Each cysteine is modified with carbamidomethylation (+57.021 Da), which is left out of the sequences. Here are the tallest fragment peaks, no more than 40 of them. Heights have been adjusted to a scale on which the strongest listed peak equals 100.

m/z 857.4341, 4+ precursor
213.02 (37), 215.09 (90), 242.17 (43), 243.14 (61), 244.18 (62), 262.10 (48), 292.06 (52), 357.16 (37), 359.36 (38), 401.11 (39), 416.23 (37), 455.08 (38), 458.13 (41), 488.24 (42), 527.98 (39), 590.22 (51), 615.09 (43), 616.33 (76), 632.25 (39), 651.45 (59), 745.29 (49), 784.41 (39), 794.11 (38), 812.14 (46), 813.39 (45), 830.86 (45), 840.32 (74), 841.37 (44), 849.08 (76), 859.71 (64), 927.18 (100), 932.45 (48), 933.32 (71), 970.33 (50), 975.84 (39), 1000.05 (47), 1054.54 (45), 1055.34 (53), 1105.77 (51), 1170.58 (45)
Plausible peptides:
#1 LGFNAEPVRLGQVNGETQYALDYFKQESPR - low
Interpreted peaks: 359.36 is y3, 488.24 is y4, 616.33 is y5, 632.25 is b6, 975.84 is y25(3+), 1054.54 is y8

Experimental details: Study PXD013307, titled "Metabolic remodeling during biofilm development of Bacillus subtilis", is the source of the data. Source organism: Bacillus subtilis subsp. subtilis NCIB 3610 = ATCC 6051 = DSM 10. The sample: strain: NCIB 3610; material: pellicle biofilm cells; time: 32 h. Proteins were cut into peptides with trypsin. For these spectra the fragmentation method was HCD. Fragment tolerance: 0.5 m/z.